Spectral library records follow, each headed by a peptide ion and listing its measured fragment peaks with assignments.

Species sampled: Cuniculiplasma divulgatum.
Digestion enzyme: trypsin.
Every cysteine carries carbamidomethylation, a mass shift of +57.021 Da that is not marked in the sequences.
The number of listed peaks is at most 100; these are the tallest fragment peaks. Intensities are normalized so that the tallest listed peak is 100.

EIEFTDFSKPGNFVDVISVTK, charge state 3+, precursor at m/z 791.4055
m/z=243.131, y=2, assignment=b2
m/z=354.166, y=1, assignment=b3-H2O
m/z=372.174, y=1, assignment=b3
m/z=434.258, y=1, assignment=y4
m/z=711.041, y=1
m/z=761.442, y=2, assignment=y7
m/z=780.070, y=1
m/z=786.405, y=1
m/z=1275.704, y=11, assignment=y12
m/z=1403.791, y=1, assignment=y13
m/z=1490.822, y=3, assignment=y14
m/z=1637.898, y=3, assignment=y15
m/z=1752.921, y=6, assignment=y16
m/z=1853.972, y=12, assignment=y17
m/z=2001.041, y=9, assignment=y18
m/z=2130.082, y=12, assignment=y19
m/z=2372.202, y=100, assignment=parent
Estimated probability: 99%